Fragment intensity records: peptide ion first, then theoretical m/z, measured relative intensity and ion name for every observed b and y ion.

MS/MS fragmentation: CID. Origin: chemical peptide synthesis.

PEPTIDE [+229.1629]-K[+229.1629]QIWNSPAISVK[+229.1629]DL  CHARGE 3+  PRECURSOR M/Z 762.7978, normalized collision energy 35
294.218;0.04 b1^2,
302.697;0.01 y3^2,
358.247;0.23 b2^2,
395.747;0.01 y5^2,
414.789;0.31 b3^2,
507.829;0.26 b4^2,
536.334;0.15 y8^2,
564.850;0.92 b5^2,
579.850;0.01 y9^2,
587.428;0.11 b1,
604.387;0.37 y3,
608.366;0.86 b6^2,
636.872;0.01 y10^2,
656.893;0.14 b7^2,
692.411;1.00 b8^2,
703.455;0.25 y4,
715.487;0.11 b2,
729.911;0.02 y11^2,
748.953;0.31 b9^2,
790.487;0.89 y5,
792.469;0.29 b10^2,
828.571;0.15 b3,
842.003;0.05 b11^2,
850.483;0.01 y13^2,
903.571;0.32 y6,
974.608;0.21 y7,
1014.650;0.12 b4,
1020.632;0.04 b12^2,
1071.661;0.87 y8,
1078.146;0.01 b13^2,
1128.693;0.17 b5,
1158.693;0.23 y9,
1215.725;0.19 b6,
1272.736;0.13 y10,
1383.815;0.02 b8,
1458.815;0.10 y11,
1496.899;0.02 b9,
1571.899;0.01 y12

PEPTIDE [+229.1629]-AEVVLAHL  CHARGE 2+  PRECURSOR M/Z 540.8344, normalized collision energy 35
269.161;0.27 y2,
340.198;0.08 y3,
430.250;0.04 b2,
453.282;0.07 y4,
475.287;0.96 b7^2,
529.318;0.05 b3,
628.387;0.25 b4,
651.419;0.02 y6,
741.471;0.39 b5,
812.508;1.00 b6

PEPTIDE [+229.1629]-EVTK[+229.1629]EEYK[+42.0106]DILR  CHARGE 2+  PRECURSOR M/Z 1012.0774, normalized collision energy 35
288.203;0.01 y2,
359.213;0.12 b1,
401.287;0.36 y3,
458.281;0.08 b2,
489.766;0.02 y7^2,
516.314;0.06 y4,
559.329;0.04 b3,
587.840;0.04 b6^2,
669.371;0.06 b7^2,
686.420;0.06 y5,
732.917;0.02 y9^2,
754.424;0.11 b8^2,
783.440;0.02 y10^2,
811.938;1.00 b9^2,
832.975;0.08 y11^2,
849.483;0.31 y6,
868.480;0.31 b10^2,
916.587;0.17 b4,
925.022;0.35 b11^2,
978.525;0.17 y7,
1045.629;0.17 b5,
1107.568;0.11 y8,
1174.672;0.19 b6,
1337.735;0.04 b7,
1464.826;0.04 y9,
1507.841;0.06 b8,
1565.874;0.05 y10,
1622.868;0.15 b9,
1664.942;0.03 y11,
1735.952;0.02 b10,
1849.036;0.05 b11

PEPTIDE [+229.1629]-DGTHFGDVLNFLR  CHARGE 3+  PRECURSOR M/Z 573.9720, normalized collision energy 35
175.119;0.02 y1,
288.203;0.03 y2,
320.666;0.75 b4^2,
345.197;0.08 b1,
381.237;0.01 y6^2,
394.200;0.38 b5^2,
402.219;0.03 b2,
422.711;0.35 b6^2,
435.271;0.07 y3,
480.225;1.00 b7^2,
503.266;0.31 b3,
529.759;0.79 b8^2,
540.795;0.26 y9^2,
549.314;0.38 y4,
586.301;0.11 b9^2,
609.325;0.07 y10^2,
640.325;0.62 b4,
643.322;0.15 b10^2,
662.398;0.60 y5,
688.359;0.07 y12^2,
716.857;0.11 b11^2,
761.467;0.37 y6,
773.399;0.09 b12^2,
876.494;0.24 y7,
933.515;0.65 y8,
1080.584;0.21 y9

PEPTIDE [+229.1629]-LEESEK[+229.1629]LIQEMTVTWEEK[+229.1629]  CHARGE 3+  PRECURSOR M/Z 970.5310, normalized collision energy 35
343.254;0.05 b1,
376.276;0.20 y1,
472.297;0.07 b2,
505.318;0.16 y2,
587.840;0.15 b6^2,
601.339;0.07 b3,
634.361;0.24 y3,
644.382;0.44 b7^2,
688.371;0.03 b4,
691.347;0.05 y9^2,
700.924;0.52 b8^2,
755.376;0.02 y10^2,
764.953;0.59 b9^2,
811.919;0.02 y11^2,
817.414;0.14 b5,
820.440;0.41 y4,
829.474;1.00 b10^2,
868.461;0.06 y12^2,
894.995;0.74 b11^2,
921.488;0.93 y5,
945.518;0.45 b12^2,
995.053;0.20 b13^2,
1020.556;0.26 y6,
1045.576;0.30 b14^2,
1047.089;0.10 y13^2,
1121.604;0.25 y7,
1138.616;0.02 b15^2,
1155.127;0.15 y15^2,
1174.672;0.07 b6,
1203.137;0.24 b16^2,
1219.648;0.07 y16^2,
1252.645;0.18 y8,
1267.659;0.14 b17^2,
1284.169;0.14 y17^2,
1287.756;0.07 b7,
1381.687;0.11 y9,
1400.840;0.14 b8,
1509.746;0.13 y10,
1528.899;0.01 b9,
1622.830;0.06 y11,
1657.941;0.01 b10,
1735.914;0.03 y12

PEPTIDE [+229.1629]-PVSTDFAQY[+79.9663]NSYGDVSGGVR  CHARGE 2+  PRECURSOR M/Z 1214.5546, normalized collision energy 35
388.230;0.03 y4,
426.291;0.14 b2,
475.262;0.07 y5,
513.323;0.08 b3,
574.331;0.52 y6,
614.371;0.07 b4,
689.358;0.04 y7,
729.398;1.00 b5,
746.379;0.08 y8,
876.466;0.25 b6,
909.442;0.07 y9,
947.504;0.30 b7,
996.474;0.30 y10,
1075.562;0.38 b8,
1110.517;0.21 y11,
1318.592;0.18 b9,
1353.547;0.33 y12,
1432.635;0.16 b10,
1481.606;0.01 y13,
1519.667;0.05 b11,
1552.643;0.15 y14,
1682.730;0.12 b12,
1699.711;0.63 y15,
1739.752;0.03 b13,
1814.738;0.08 y16,
1854.778;0.29 b14,
1915.786;0.05 y17,
1953.847;0.07 b15

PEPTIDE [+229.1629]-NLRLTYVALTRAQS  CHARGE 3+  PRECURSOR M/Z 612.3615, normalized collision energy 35
307.203;0.24 b3^2,
344.213;0.10 b1,
414.269;0.17 b5^2,
457.297;0.10 b2,
461.247;0.14 y4,
495.800;0.52 b6^2,
504.777;0.14 y9^2,
545.335;0.66 b7^2,
555.301;0.17 y10^2,
562.294;0.38 y5,
580.853;0.93 b8^2,
637.395;0.41 b9^2,
675.378;0.31 y6,
687.919;0.31 b10^2,
689.894;0.03 y12^2,
726.482;0.03 b4,
746.416;1.00 y7,
801.488;0.07 b12^2,
827.530;0.03 b5,
845.484;0.34 y8,
865.517;0.03 b13^2,
990.593;0.07 b6,
1008.547;0.10 y9,
1109.595;0.07 y10,
1160.699;0.03 b8,
1222.679;0.07 y11

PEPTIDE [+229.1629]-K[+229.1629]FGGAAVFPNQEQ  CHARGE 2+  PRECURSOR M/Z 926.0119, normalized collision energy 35
404.178;0.01 y3,
495.810;0.07 b6^2,
518.221;0.02 y4,
545.345;0.10 b7^2,
587.428;0.05 b1,
615.273;0.42 y5,
618.879;0.17 b8^2,
667.405;0.02 b9^2,
724.427;0.06 b10^2,
734.497;0.04 b2,
762.342;0.30 y6,
788.456;0.19 b11^2,
791.518;0.03 b3,
848.539;0.06 b4,
852.977;0.70 b12^2,
861.410;0.09 y7,
990.614;0.18 b6,
1089.682;0.65 b7,
1236.750;1.00 b8,
1264.596;0.02 y12,
1447.846;0.02 b10